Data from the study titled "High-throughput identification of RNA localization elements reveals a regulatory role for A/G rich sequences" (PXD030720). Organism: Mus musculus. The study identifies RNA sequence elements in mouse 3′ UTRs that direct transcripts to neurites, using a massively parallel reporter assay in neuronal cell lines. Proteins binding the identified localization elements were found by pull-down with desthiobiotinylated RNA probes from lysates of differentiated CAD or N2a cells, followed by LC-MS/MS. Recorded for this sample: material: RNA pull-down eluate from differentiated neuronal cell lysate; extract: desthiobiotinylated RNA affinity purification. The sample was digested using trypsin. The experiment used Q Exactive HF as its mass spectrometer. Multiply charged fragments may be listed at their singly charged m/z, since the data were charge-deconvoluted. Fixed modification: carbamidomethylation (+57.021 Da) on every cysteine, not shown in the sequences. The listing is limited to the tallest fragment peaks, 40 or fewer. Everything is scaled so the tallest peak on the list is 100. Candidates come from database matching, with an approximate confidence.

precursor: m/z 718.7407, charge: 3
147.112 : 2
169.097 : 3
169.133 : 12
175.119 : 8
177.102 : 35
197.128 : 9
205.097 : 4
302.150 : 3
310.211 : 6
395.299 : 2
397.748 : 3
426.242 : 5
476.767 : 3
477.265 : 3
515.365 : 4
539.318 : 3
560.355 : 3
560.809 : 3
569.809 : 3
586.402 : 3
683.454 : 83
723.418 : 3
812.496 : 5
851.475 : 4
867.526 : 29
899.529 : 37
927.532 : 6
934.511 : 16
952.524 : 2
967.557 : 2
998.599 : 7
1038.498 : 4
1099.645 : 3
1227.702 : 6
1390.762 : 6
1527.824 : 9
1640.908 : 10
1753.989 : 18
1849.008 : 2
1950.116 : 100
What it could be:
1) GFPVLLHYQTVSEPAVIKR, probability 0.99
Calculated mass: 2153.1997 Da
Protein match: HBS1-like protein (Hbs1l, Q69ZS7)
Position in protein: 595-613
Organism: Mus musculus
Neutral mass: 2153.200 Da
Identified fragments: y17 (1950.116) | y6 (683.454) | y8 (899.529) | a2 (177.102) | y15 (1753.989) | internal-PV-28 (169.133) | y14 (1640.908) | internal-PV (197.128) | y13 (1527.824) | y1 (175.119) | y9 (998.599) | y12 (1390.762) | internal-PVL (310.211) | y11 (1227.702) | y7 (812.496) | y4 (515.365) | b2 (205.097) | b10-18^2+ (569.809) | internal-PVLLH (560.355) | y7-18^2+ (397.748) | y10 (1099.645) | b3 (302.150) | internal-PA (169.097) | internal-PVLLHY (723.418) | y5 (586.402)